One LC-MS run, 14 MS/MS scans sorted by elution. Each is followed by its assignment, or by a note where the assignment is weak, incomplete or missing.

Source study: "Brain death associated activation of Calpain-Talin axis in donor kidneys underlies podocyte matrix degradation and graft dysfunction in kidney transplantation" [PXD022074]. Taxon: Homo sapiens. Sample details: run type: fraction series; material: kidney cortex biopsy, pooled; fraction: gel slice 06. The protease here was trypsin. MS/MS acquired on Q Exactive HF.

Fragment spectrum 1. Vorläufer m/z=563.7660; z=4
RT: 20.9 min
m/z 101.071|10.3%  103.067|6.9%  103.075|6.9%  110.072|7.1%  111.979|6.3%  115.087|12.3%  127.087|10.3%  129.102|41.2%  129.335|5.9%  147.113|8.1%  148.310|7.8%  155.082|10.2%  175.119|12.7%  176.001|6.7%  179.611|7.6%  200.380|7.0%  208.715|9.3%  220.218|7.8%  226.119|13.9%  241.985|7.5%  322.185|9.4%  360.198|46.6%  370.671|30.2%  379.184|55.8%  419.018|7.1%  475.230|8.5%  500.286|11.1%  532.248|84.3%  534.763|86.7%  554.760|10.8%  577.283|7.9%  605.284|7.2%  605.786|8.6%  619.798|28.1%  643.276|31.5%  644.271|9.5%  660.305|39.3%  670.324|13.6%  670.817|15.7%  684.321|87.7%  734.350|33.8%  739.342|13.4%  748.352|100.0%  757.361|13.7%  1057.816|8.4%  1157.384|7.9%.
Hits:
#1 GTP(+15.99)GTRGPRGDP(+15.99)GEAGPQGDQGR (confidence 0.30)
#2 none of these (confidence 0.70)
Annotation:
y1: 175.119
y3: 360.198
y4: 475.230
y5: 532.248
y6: 660.305
y7: 757.361
y7^2: 379.184
b11^2: 534.763
b13^2: 619.798
b14^2: 684.321
b16^2: 748.352
y6-NH3: 643.276
y7-H2O: 739.342
y7-NH3^2: 370.671
int GP-CO: 127.087
int GP: 155.082
int PQ: 226.119
immonium Q: 101.071

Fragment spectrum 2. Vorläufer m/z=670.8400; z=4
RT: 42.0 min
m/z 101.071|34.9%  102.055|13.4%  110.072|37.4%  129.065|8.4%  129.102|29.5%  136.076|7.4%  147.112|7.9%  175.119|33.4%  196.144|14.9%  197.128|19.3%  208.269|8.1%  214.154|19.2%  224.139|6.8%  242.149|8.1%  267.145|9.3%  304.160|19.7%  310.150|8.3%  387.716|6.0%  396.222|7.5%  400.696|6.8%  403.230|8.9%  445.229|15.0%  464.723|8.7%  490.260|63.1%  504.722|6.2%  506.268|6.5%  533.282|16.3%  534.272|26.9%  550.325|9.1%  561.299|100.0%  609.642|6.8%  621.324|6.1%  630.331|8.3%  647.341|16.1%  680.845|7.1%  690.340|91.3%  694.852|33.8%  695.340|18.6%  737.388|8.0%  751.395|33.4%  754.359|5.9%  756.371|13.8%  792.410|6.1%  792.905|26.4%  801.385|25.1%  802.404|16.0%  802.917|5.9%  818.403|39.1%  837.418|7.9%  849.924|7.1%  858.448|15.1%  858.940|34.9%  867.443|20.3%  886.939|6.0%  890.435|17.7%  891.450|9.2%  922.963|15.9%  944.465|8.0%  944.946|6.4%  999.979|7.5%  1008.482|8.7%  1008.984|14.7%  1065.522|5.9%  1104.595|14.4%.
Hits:
#1 QLTAHLQDVNRELTNQQEASVER via the M+1 peak (confidence 0.40)
#2 QLTAHLQ(+0.98)DVNRELTNQQEASVER (confidence 0.40)
#3 none of these (confidence 0.20)
The extra dalton could be deamidation or an isotope peak.
Annotation (best match):
y1: 175.119
y2: 304.160
y3: 403.230
y4: 490.260
y5: 561.299
y6: 690.340
y7: 818.403
y14^2: 837.418
y15^2: 886.939
y16^2: 944.465
y17^2: 1008.482
b2: 242.149
b15^2: 867.443
b16^3: 621.324
y7-NH3: 801.385
y7-H2O^2: 400.696
y8-H2O^2: 464.723
y17-NH3^2: 999.979
b2-H2O: 224.139
b4-H2O: 396.222
b5-H2O: 533.282
b5-NH3: 534.272
b5-H2O^2: 267.145
b6-NH3: 647.341
b7-H2O^2: 387.716
b8-NH3: 890.435
b8-H2O^2: 445.229
b11-NH3^2: 630.331
b12-NH3^2: 694.852
b13-NH3^2: 751.395
b15-H2O^2: 858.448
b15-NH3^2: 858.940
b16-NH3^2: 922.963
a1: 101.071
a2: 214.154
int TAH: 310.150
immonium E: 102.055
immonium H: 110.072
y17^2 13C: 1008.984

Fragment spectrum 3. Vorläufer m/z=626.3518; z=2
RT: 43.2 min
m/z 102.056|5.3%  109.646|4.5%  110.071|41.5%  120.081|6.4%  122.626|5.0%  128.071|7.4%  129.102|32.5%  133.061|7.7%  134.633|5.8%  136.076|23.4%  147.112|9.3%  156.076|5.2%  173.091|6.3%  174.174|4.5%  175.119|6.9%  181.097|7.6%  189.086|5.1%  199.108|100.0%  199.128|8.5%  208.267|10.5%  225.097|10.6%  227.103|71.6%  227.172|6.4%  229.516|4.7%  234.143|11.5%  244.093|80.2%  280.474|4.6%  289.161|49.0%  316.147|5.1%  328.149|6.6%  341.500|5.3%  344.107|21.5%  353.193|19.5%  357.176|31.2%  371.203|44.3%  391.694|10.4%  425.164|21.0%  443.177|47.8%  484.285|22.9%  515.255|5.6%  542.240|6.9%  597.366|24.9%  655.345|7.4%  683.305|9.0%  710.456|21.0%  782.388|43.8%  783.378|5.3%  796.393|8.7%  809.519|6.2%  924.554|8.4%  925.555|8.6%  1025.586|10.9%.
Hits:
#1 (+26.02)-EATDVIIIHSK (confidence 0.90)
Modifications: an acetaldehyde adduct on the N-terminus | Precursor mass error: +1.6 ppm | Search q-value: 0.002 | Protein: Aminopeptidase N (ANPEP, P15144)
Annotation:
y1: 147.112
y2: 234.143
y3: 371.203
y4: 484.285
y5: 597.366
y6: 710.456
y7: 809.519
y8: 924.554
y9: 1025.586
b2: 227.103
b3: 328.149
b4: 443.177
b5: 542.240
y1-H2O: 129.102
y3-H2O: 353.193
b4-H2O: 425.164
a1: 128.071
a2: 199.108
int AT: 173.091
int HS: 225.097
int II: 227.172
int TDV: 316.147
immonium E: 102.056
immonium H: 110.071
y8 13C: 925.555

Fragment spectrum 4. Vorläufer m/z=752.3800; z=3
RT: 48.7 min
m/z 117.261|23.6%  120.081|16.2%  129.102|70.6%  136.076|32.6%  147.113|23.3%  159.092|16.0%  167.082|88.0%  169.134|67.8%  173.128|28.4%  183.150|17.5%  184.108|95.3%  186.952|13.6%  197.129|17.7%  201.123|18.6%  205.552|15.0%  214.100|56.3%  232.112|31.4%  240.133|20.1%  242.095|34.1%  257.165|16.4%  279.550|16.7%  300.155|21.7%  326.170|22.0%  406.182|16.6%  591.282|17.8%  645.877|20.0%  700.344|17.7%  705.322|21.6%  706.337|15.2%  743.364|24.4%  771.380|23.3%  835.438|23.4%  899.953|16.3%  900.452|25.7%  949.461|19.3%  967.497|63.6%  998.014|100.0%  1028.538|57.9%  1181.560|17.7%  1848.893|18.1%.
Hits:
#1 QMPVEMSRPAVPLLNSNNEK via the M+1 peak (confidence 0.85)
#2 none of these (confidence 0.15)
Modifications: none | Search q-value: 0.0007 | Protein: Platelet endothelial cell adhesion molecule (PECAM1, P16284)
Annotation:
y1: 147.113
y5: 591.282
y6: 705.322
y9: 1028.538
y15^2: 835.438
y16^2: 899.953
y18^2: 998.014
y1-H2O: 129.102
b2-H2O: 242.095
a2: 232.112
int PVE: 326.170
int PVEMSR: 700.344
y16^2 13C: 900.452

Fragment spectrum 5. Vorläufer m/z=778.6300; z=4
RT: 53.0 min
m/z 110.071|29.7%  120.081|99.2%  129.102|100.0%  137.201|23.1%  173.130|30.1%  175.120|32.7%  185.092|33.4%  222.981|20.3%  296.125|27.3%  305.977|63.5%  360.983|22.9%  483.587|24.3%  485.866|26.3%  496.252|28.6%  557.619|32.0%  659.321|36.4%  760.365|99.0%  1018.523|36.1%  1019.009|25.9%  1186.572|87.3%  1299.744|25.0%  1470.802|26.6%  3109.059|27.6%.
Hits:
#1 N(+0.98)PTKDGDDAHEAKLIATFPDTLTYSAYR (confidence 0.30)
#2 NPTKDGDDAHEAKLIATFPDTLTYSAYR via the M+1 peak (confidence 0.25)
#3 none of these (confidence 0.45)
The extra dalton could be deamidation or an isotope peak.
Annotation (best match):
y1: 175.120
y4: 496.252
y5: 659.321
y6: 760.365
y10: 1186.572
b3-H2O: 296.125
a2: 185.092
immonium H: 110.071
immonium F: 120.081

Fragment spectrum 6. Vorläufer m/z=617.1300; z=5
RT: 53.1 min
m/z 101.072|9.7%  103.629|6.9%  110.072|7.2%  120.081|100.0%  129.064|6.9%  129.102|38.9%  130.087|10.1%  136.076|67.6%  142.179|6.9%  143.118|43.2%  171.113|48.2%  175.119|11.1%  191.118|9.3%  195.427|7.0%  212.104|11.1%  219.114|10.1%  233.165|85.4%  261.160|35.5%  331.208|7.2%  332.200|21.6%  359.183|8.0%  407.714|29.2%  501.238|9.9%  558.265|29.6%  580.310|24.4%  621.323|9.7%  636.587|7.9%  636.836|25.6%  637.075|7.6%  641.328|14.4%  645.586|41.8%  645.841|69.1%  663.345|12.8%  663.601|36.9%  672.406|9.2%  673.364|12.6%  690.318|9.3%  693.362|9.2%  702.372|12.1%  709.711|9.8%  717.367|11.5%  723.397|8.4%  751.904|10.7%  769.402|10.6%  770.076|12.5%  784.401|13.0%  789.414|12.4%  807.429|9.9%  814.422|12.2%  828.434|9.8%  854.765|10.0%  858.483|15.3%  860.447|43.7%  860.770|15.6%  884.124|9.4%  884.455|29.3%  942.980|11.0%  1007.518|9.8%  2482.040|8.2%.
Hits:
#1 LFAVAPNQNLKEQGLRDIASTPHELYR via the M+1 peak (confidence 0.40)
#2 LFAVAPNQN(+0.98)LKEQGLRDIASTPHELYR (confidence 0.20)
#3 LFAVAPN(+0.98)QNLKEQGLRDIASTPHELYR (confidence 0.20)
#4 none of these (confidence 0.20)
Annotation (best match):
y1: 175.119
y4: 580.310
y5: 717.367
y5^2: 359.183
y6: 814.422
y6^2: 407.714
y16^2: 942.980
y22^3: 860.447
y23^3: 884.124
b2: 261.160
b3: 332.200
a2: 233.165
immonium Q: 101.072
immonium H: 110.072
immonium F: 120.081
immonium Y: 136.076
y23^3 13C: 884.455

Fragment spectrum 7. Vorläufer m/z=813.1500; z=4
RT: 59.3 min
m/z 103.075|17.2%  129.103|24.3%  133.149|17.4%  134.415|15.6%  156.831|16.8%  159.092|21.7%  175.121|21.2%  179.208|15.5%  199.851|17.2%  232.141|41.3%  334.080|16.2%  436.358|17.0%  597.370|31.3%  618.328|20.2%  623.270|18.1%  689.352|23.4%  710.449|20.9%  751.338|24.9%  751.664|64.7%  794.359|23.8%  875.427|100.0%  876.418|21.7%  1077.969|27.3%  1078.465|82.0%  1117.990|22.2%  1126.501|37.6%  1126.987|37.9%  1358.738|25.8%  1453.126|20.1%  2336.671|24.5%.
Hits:
#1 KVQVAALQASPPLDQDDRAFEVMDEFDGR via the M+2 peak (confidence 0.80)
#2 KVQVAALQASPPLDQ(+0.98)DDRAFEVMDEFDGR via the M+1 peak (confidence 0.05)
#3 none of these (confidence 0.15)
The extra dalton could be deamidation or an isotope peak.
Protein: Tight junction protein 2 (TJP2, Q9UDY2)
Annotation (best match):
y1: 175.121
y2: 232.141
y5: 623.270
y18^2: 1077.969
y19^2: 1126.501
y19^3: 751.338
b6: 597.370
b7: 710.449
y19-NH3^2: 1117.990
y18^2 13C: 1078.465

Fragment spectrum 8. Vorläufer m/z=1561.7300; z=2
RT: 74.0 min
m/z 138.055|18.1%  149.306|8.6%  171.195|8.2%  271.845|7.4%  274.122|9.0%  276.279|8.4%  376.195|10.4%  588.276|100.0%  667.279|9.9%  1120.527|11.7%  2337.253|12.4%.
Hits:
#1 LC(+57.02)YFTLPFGESQVAIC(+57.02)DGNFTIPDNSR via the M+1 peak (confidence 0.55)
#2 none of these (confidence 0.45)
Annotation:
y3: 376.195
y5: 588.276
y10: 1120.527
b2: 274.122
b5-H2O: 667.279

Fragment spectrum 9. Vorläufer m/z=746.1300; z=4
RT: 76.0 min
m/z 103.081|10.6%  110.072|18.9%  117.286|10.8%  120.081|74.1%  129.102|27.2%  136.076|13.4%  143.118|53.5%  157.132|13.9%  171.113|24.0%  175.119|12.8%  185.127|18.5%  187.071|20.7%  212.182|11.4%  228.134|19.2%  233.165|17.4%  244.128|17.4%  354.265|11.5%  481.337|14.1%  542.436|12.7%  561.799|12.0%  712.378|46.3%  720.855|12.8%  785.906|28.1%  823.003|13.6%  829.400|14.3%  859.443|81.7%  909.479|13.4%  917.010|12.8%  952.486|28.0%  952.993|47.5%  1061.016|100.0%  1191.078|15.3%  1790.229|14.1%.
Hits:
#1 GLGESGVFLGC(+57.02)SVFFAIHDAVSAARQER via the M+1 peak (confidence 0.90)
Modifications: carbamidomethylation on C11 | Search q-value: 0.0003 | Protein: Aldehyde oxidase (AOX1, Q06278)
Annotation:
y1: 175.119
y13^2: 712.378
y14^2: 785.906
y15^2: 859.443
y17^2: 952.486
y19^2: 1061.016
y21^2: 1191.078
b2: 171.113
b3: 228.134
a2: 143.118
int AI-CO: 157.132
int AI: 185.127
int GE: 187.071
int SGV: 244.128
immonium H: 110.072
immonium F: 120.081
y17^2 13C: 952.993

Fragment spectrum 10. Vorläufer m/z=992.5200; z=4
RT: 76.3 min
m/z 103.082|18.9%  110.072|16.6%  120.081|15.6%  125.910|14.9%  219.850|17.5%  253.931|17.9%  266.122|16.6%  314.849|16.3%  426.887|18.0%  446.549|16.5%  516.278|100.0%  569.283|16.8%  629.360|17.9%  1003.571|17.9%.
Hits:
#1 EAC(+57.02)ITLGHLSSVLGNKFDHGAEAIMPTIFNLIPNSAK via the M+1 peak (confidence 0.50)
#2 EAC(+57.02)ITLGHLSSVLGN(+0.98)KFDHGAEAIMPTIFNLIPNSAK (confidence 0.05)
#3 none of these (confidence 0.45)
The extra dalton could be deamidation or an isotope peak.
Annotation (best match):
y5: 516.278
y6: 629.360
y9: 1003.571
immonium H: 110.072
immonium F: 120.081

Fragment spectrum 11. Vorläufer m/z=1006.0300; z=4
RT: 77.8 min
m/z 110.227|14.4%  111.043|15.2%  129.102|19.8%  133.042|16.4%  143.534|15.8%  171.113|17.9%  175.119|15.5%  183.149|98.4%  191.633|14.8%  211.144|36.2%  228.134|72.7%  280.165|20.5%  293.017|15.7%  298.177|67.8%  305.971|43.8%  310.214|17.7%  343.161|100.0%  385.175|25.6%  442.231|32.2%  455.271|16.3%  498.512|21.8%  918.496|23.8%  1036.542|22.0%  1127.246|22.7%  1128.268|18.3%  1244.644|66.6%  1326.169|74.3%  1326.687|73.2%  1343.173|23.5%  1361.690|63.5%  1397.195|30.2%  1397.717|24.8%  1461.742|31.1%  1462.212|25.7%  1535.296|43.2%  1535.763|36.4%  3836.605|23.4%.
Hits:
#1 VQDVISPIVFEAAYSLSEHVTGEEERELPPLTPVLR via the M+1 peak (confidence 0.90)
Modifications: none | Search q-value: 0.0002 | Protein: Integrin alpha-9 (ITGA9, Q13797)
Annotation:
y1: 175.119
y16^2: 918.496
y18^2: 1036.542
y22^2: 1244.644
y23^2: 1326.169
y24^2: 1361.690
y26^2: 1461.742
y27^2: 1535.296
b2: 228.134
b3: 343.161
b4: 442.231
int PI-CO: 183.149
int PI: 211.144
int ISP-H2O: 280.165
int ISP: 298.177
int PIV: 310.214

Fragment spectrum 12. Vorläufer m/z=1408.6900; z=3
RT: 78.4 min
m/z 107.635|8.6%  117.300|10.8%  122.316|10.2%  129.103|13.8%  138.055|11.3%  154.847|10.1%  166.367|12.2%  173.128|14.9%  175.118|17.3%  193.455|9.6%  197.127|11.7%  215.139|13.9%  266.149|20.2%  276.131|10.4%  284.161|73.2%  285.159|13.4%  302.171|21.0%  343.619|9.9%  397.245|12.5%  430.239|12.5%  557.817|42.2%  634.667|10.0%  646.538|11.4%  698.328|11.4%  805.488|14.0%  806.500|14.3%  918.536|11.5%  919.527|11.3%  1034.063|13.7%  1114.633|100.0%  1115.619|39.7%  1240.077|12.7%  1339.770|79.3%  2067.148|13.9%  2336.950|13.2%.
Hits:
#1 LTSITFSDENDDQDFELWDDVGLNIPKPPDLLQLYR via the M+2 peak (confidence 0.40)
#2 LTSITFSDEN(+0.98)DDQDFELWDDVGLNIPKPPDLLQLYR via the M+1 peak (confidence 0.10)
#3 LTSITFSDENDDQDFELWDDVGLN(+0.98)IPKPPDLLQLYR via the M+1 peak (confidence 0.05)
#4 none of these (confidence 0.45)
The extra dalton could be deamidation or an isotope peak.
Annotation (best match):
y1: 175.118
y6: 805.488
y9: 1114.633
y9^2: 557.817
y11: 1339.770
y16^2: 918.536
b2: 215.139
b3: 302.171
b2-H2O: 197.127
b3-H2O: 284.161
b4-H2O: 397.245

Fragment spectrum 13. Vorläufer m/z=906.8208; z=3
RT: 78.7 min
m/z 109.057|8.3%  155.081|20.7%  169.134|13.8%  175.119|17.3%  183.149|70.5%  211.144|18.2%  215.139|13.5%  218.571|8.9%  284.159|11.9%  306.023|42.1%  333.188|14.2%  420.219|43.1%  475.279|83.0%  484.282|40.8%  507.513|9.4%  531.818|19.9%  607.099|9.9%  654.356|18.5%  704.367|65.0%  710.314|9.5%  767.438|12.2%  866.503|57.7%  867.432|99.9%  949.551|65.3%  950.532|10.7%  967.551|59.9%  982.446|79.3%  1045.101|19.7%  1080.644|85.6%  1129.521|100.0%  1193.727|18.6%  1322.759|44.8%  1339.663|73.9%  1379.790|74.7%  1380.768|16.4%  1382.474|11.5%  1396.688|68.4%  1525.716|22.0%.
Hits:
#1 (+42.01)-INRIDIVTLLEGPIFDYGNISGTR (confidence 0.80)
#2 none of these (confidence 0.20)
Annotation:
y1: 175.119
y3: 333.188
y4: 420.219
y7: 704.367
y8: 867.432
y9: 982.446
y10: 1129.521
y12: 1339.663
y13: 1396.688
y14: 1525.716
b5: 654.356
b6: 767.438
b7: 866.503
b8: 967.551
b8^2: 484.282
b9: 1080.644
b10: 1193.727
b11: 1322.759
b12: 1379.790
b8-H2O: 949.551
b8-NH3: 950.532
b8-H2O^2: 475.279
b9-H2O^2: 531.818
int GP: 155.081
int PI-CO: 183.149
int PI: 211.144
int TL: 215.139

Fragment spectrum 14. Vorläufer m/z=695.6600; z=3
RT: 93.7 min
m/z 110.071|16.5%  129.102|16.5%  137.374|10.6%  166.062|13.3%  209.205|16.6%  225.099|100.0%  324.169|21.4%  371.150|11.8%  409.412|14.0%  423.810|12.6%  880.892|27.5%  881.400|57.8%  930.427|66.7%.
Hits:
#1 SHVYYFRAESEYTFER via the M+1 peak (confidence 0.60)
#2 none of these (confidence 0.40)
Annotation:
y13^2: 880.892
y14^2: 930.427
b2: 225.099
b3: 324.169
immonium H: 110.071
y13^2 13C: 881.400